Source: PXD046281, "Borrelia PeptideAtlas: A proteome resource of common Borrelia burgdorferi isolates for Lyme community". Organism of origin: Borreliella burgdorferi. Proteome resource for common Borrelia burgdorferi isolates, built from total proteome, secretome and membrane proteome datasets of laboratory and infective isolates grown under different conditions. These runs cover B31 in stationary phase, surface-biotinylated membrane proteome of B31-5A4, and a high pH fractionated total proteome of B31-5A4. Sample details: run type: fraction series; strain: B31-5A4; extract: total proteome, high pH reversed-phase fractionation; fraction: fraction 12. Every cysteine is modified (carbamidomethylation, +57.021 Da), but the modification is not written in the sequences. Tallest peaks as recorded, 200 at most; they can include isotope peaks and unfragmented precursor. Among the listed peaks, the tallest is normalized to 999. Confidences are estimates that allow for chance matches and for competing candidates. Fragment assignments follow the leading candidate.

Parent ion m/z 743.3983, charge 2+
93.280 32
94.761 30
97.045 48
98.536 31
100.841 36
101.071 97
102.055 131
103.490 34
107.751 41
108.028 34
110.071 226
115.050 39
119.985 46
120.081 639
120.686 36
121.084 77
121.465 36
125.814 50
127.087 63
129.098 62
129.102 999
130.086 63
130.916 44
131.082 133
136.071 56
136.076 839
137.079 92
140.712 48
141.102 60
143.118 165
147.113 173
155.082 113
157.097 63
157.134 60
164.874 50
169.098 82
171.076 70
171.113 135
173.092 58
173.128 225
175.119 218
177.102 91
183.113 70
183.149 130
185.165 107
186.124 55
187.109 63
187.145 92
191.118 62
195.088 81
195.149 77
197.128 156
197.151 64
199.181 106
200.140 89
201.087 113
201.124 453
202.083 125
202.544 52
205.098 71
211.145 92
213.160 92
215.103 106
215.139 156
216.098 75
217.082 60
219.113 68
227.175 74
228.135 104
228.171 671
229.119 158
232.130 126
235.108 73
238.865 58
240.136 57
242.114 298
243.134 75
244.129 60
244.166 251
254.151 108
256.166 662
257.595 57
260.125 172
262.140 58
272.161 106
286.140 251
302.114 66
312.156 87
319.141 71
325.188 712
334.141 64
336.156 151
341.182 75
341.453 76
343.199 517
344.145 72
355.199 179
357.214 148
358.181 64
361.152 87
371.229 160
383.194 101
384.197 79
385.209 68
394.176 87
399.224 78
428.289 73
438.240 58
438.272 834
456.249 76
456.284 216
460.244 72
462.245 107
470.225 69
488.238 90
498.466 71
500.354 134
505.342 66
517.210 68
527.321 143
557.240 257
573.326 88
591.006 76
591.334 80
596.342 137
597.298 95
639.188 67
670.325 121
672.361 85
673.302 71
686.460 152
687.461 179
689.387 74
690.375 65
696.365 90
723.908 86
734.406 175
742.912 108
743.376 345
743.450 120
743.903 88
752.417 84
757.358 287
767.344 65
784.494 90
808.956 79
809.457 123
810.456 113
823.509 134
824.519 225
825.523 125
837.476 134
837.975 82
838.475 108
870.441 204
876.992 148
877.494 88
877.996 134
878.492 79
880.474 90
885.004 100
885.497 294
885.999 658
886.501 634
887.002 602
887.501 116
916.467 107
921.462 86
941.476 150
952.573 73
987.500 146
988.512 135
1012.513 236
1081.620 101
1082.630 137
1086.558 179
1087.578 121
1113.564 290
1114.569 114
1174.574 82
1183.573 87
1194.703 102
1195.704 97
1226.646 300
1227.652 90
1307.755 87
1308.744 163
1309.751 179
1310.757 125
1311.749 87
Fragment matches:
102.06,immonium E
175.12,y1
211.15,b2-NH3
228.17,b2
232.13,y2
325.19,b3-H2O
343.20,b3
383.19,b4-NH3
460.24,y4
573.33,y5
670.33,y12-H2O^2+
734.41,prec-H2O^2+
757.36,b7
1086.56,y9
1087.58,y9 M+1
Peptide candidates:
1) KVN[Deamidated]GDEIRILN[Deamidated]GR (strong)
Formula: C62H108N20O22
Theoretical neutral mass: 1484.7947 Da
Precursor error: -8.5 ppm
Cleavages seen: 8 of 12
Order taken from the database: K1-V2, D5-I7, L10-N11